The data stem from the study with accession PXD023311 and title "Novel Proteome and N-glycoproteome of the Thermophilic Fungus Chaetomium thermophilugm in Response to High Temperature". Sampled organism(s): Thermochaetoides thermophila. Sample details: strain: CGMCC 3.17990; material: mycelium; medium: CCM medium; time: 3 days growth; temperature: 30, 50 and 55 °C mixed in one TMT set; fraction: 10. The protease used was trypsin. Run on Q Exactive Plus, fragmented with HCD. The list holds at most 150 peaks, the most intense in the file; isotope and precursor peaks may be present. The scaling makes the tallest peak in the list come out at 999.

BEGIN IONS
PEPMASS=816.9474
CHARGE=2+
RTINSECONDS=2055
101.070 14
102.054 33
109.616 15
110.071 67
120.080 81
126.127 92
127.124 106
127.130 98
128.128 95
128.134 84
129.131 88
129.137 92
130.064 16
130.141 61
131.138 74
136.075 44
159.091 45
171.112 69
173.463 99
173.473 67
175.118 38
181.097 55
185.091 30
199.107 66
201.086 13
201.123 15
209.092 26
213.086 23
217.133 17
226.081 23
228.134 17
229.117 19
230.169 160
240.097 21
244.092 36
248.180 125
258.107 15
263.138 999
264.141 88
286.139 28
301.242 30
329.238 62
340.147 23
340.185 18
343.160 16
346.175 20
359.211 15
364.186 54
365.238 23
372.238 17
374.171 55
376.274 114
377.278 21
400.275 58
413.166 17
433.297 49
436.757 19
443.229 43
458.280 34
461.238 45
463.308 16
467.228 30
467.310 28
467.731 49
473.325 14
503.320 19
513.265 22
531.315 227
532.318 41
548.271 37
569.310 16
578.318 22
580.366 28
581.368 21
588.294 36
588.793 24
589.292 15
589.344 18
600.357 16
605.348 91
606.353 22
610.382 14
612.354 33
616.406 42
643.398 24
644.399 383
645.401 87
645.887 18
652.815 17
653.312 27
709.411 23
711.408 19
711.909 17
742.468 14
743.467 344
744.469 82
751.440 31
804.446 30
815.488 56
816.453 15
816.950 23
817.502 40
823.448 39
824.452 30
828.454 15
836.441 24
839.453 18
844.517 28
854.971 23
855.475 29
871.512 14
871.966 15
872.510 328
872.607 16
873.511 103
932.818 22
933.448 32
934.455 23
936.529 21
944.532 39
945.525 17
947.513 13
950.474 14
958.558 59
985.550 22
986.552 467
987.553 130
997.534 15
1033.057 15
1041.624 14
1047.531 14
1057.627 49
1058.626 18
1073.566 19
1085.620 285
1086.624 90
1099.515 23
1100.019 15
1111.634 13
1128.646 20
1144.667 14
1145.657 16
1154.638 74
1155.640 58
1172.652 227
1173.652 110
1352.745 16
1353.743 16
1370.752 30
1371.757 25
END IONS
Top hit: [+229.1629]-VAMIVENVSPTPF (high)
Modified residues: a TMT 6/10/11-plex tag on the N-terminus
Chemical formula: C72[13C]4H122N15[15N]O21S
Matched intensity: 71%
Source protein: Meiotically up-regulated protein Msb1/Mug8 domain-containing protein (CTHT_0057410, G0SCJ0)
Protein positions: 277-289
Protein's organism: Chaetomium thermophilum
Order not shown by the fragments: P12-F13
Annotated peaks:
102.05 immonium E
120.08 immonium F
126.13 reporter
127.12 reporter
127.13 reporter
128.13 reporter
128.13 reporter
129.13 reporter
129.14 reporter
130.14 reporter
131.14 reporter
171.11 int PT-CO
181.10 int PT-H2O
185.09 int SP
199.11 int PT
201.12 int VE-CO
226.08 int EN-H2O
229.12 int VE
230.17 tag ion
244.09 int EN
263.14 y2
264.14 y2 isotope
286.14 int SPT
301.24 a1
329.24 b1
343.16 int VEN
346.18 y3-H2O
364.19 y3
400.28 b2
443.23 y4-H2O
461.24 y4
503.32 a3
531.32 b3
532.32 b3 isotope
548.27 y5
616.41 a4
644.40 b4
645.40 b4 isotope
743.47 b5
744.47 b5 isotope
816.95 parent++
844.52 a6
872.51 b6
873.51 b6 isotope
958.56 a7
986.55 b7
987.55 b7 isotope
1057.63 a8
1058.63 a8 isotope
1085.62 b8
1086.62 b8 isotope
1154.64 b9-H2O
1155.64 b9-H2O isotope
1172.65 b9
1173.65 b9 isotope
1352.75 b11-H2O
1353.74 b11-H2O isotope
1370.75 b11
1371.76 b11 isotope